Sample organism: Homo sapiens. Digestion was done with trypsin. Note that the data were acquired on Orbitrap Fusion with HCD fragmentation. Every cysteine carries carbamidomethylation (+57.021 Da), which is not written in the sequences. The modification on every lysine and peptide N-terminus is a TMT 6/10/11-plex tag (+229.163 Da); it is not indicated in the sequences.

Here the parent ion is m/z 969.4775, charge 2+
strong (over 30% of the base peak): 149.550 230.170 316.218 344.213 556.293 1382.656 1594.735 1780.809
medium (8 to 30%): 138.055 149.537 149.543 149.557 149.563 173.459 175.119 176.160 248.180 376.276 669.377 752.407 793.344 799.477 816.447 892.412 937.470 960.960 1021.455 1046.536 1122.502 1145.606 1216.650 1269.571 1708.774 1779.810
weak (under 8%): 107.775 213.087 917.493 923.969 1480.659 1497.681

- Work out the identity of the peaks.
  {"y1": 175.119, "y6": 793.344, "y7": 892.412, "y8": 1021.455, "y9": 1122.502, "y10": 1269.571, "y11": 1382.656, "y12": 1497.681, "y13": 1594.735, "b1": 344.213, "b3": 556.293, "b4": 669.377, "b5": 816.447, "b6": 917.493, "b7": 1046.536, "b8": 1145.606, "b9": 1216.650, "y12-NH3": 1480.659, "a1": 316.218, "p-NH3^2+": 960.960, "int(PD)": 213.087, "whole tag": 230.170}

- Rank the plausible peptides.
  NPDIFTEVANCCIR
Probability: 0.99

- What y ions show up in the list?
  y1, y6, y7, y8, y9, y10, y11, y12 and y13.

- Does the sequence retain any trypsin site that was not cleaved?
  No missed cleavages.

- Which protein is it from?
  E3 ubiquitin-protein ligase HUWE1 (HUWE1, Q7Z6Z7), residues 1881 to 1894.